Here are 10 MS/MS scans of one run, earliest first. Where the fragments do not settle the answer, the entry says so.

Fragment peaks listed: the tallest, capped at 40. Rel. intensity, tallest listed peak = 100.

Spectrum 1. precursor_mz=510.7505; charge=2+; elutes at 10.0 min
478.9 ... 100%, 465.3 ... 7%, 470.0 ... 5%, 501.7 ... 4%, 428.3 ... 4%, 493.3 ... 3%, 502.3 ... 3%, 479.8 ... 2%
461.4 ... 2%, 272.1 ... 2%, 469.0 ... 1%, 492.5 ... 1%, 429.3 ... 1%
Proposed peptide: M[+15.9949]SGTAERPR (90%)
Assigned peaks:
  428.3 y3
  501.7 prec-H2O++
  429.3 y3 isotope

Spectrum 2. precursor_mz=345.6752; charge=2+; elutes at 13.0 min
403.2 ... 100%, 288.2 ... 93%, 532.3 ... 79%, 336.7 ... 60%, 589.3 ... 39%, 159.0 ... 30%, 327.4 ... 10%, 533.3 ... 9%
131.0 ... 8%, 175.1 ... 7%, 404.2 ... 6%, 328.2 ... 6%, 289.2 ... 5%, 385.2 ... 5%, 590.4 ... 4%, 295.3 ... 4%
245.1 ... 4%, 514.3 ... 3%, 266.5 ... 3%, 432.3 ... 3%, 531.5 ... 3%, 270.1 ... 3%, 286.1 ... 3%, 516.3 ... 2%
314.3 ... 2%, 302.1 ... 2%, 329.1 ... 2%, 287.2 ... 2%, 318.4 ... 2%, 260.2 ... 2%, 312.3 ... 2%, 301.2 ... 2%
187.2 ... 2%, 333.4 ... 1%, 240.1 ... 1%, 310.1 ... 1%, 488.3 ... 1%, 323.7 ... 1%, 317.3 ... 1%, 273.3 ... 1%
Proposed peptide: no peptide assigned

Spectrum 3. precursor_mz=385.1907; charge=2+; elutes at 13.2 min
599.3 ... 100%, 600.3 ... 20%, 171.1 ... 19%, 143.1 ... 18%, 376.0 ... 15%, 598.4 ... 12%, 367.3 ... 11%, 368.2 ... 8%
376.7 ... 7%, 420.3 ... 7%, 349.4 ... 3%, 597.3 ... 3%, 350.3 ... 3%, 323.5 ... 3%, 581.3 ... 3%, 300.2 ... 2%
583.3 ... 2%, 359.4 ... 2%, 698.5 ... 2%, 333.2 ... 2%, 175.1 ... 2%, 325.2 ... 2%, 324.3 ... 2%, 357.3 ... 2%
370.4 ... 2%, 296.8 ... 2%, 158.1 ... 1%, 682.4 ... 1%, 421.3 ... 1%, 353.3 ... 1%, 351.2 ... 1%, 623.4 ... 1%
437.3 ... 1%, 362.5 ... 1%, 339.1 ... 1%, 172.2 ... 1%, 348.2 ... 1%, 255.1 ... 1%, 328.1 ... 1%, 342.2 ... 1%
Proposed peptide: unidentified

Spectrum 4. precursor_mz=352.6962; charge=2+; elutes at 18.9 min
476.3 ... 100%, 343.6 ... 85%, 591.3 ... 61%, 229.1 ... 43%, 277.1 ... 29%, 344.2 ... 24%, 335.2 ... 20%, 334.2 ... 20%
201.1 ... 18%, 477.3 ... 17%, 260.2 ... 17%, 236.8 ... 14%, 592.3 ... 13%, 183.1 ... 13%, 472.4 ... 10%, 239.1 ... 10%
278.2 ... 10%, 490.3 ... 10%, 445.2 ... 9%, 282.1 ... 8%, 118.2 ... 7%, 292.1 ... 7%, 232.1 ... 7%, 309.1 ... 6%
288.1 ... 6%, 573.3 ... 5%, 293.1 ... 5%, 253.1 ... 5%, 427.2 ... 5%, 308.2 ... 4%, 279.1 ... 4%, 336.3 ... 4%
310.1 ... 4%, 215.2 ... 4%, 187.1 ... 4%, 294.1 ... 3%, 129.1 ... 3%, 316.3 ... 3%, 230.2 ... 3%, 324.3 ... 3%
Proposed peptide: not identified

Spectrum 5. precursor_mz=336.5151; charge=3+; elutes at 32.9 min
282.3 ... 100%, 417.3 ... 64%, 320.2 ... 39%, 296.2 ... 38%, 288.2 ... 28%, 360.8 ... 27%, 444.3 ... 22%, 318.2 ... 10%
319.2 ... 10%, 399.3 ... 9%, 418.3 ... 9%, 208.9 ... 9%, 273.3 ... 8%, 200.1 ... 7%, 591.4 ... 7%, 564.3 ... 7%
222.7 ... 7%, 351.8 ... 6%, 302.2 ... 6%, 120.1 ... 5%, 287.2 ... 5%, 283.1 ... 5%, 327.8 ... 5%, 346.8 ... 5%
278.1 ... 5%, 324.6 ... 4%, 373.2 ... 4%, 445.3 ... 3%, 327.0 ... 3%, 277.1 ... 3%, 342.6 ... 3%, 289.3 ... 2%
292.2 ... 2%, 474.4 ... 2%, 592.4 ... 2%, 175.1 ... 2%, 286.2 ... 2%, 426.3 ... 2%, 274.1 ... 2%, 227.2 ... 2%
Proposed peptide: SREAFEIR (99%)
Assigned peaks:
  175.1 y1
  288.2 y2
  417.3 y3
  564.3 y4
  318.2 y5++
  373.2 b3
  444.3 b4
  222.7 b4++
  591.4 b5
  296.2 b5++
  360.8 b6++
  399.3 y3-H2O
  120.1 imm(F)
  418.3 y3 isotope
  445.3 b4 isotope
  592.4 b5 isotope

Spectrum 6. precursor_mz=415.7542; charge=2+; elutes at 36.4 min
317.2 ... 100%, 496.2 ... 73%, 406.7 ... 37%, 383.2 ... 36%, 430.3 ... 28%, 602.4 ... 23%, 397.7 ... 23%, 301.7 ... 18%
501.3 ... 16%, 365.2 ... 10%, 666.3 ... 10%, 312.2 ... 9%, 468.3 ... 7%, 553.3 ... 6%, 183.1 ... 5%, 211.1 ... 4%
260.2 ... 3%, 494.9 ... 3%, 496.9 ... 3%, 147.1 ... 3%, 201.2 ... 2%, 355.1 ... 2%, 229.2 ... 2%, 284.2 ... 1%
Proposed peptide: EVTALGLK (98%)
Assigned peaks:
  147.1 y1
  260.2 y2
  317.2 y3
  430.3 y4
  501.3 y5
  602.4 y6
  301.7 y6++
  229.2 b2
  211.1 b2-H2O
  312.2 b3-H2O
  383.2 b4-H2O
  496.2 b5-H2O
  553.3 b6-H2O
  666.3 b7-H2O
  201.2 a2
  406.7 prec-H2O++

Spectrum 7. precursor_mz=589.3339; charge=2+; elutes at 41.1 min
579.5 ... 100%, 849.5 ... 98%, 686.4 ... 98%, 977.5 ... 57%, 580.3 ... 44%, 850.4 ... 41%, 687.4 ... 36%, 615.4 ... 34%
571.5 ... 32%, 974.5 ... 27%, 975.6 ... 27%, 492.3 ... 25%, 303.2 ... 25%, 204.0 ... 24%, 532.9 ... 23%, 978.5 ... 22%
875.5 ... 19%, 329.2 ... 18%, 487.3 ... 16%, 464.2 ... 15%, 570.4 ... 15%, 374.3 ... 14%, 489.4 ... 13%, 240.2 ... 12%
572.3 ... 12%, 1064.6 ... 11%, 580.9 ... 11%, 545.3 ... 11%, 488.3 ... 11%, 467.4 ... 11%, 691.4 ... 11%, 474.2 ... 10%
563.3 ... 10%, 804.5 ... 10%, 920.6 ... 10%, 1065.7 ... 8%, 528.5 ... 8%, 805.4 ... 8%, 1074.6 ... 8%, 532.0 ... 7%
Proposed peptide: ATEKGGFLGLGK (60%); anything else (40%)
Assigned peaks:
  204.0 y2
  374.3 y4
  691.4 y7
  804.5 b8
  974.5 b10
  487.3 b5 or y5

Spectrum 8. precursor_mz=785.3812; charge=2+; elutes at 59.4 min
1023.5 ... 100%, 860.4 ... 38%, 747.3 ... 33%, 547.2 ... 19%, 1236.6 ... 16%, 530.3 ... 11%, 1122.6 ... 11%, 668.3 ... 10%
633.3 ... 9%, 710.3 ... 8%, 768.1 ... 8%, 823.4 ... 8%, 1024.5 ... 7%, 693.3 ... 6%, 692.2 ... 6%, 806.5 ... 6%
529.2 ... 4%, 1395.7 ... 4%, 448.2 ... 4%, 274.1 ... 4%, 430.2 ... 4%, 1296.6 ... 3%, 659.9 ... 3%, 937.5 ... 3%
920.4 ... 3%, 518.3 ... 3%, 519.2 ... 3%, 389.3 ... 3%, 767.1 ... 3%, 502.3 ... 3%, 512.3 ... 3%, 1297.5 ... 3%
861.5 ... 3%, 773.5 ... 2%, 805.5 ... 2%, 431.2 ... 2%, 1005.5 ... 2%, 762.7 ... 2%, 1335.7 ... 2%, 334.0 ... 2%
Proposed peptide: SFVNIYLNDDDVR (80%); anything else (20%)
Assigned peaks:
  274.1 y2
  389.3 y3
  1122.6 y9
  1236.6 y10
  1335.7 y11
  668.3 y11++
  448.2 b4
  1296.6 b11
  1395.7 b12
  430.2 b4-H2O
  1297.5 b11 isotope

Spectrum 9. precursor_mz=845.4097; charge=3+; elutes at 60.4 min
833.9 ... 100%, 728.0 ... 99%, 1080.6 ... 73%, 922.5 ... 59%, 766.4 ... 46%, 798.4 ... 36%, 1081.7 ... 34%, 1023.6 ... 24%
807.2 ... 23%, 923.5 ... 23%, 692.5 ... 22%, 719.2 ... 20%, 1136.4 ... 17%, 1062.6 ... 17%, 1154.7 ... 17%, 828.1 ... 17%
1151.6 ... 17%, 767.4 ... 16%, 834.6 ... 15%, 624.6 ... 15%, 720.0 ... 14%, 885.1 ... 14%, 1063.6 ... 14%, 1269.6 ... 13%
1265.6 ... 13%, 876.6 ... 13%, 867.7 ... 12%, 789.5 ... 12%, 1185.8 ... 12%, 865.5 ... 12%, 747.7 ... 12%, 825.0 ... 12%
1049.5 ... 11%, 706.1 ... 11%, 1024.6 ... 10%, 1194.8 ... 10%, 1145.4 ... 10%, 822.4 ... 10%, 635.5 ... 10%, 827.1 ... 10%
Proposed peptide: no confident match

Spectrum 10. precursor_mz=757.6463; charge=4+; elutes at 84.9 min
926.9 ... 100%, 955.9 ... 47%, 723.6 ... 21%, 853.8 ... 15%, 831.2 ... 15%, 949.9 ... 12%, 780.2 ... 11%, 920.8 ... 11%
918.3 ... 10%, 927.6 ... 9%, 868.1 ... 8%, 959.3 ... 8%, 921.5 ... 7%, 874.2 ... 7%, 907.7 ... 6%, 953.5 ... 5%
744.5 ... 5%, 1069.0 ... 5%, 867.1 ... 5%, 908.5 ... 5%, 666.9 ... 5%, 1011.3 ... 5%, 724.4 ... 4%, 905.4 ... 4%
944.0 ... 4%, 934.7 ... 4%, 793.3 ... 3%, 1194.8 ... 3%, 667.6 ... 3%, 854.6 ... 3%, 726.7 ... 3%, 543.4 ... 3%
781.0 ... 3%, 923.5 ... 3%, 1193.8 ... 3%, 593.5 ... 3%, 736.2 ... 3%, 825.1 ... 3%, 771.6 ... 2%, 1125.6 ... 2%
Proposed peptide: YSGTEIKLDGEEFLIM[+15.9949]REEEVLGILK (99%)
Assigned peaks:
  543.4 y5
  771.6 y7
  723.6 y12++
  780.2 y13++
  853.8 y14++
  918.3 y15++
  831.2 y21+++
  926.9 y24+++
  955.9 y25+++
  920.8 y24-H2O+++

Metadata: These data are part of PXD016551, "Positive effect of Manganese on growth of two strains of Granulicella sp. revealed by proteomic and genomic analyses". Organism(s): Granulicella sp. The study tests how manganese, the trace element that best enhanced growth, changes the cytosolic proteome of two Acidobacteria strains (Granulicella sp. 5B5 and WH15) isolated from decaying wood. Cultures grown in PSYL5 medium with MnCl2 or without trace elements were harvested at day 4 in triplicate, and protein lanes were cut into gel slices for LC-MS/MS. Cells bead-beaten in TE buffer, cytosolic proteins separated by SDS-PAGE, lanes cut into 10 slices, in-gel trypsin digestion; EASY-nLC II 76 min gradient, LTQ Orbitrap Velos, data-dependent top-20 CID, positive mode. Sample conditions: strain: 5B5; genome: CP046444; material: cells (cytosolic protein extract); time: day 4 of growth; medium: PSYL5 medium. Proteins were cut into peptides with trypsin. The mass spectrometer used was LTQ Orbitrap Velos, with CID as the fragmentation method. Expect fragment mass errors of up to 0.5 m/z.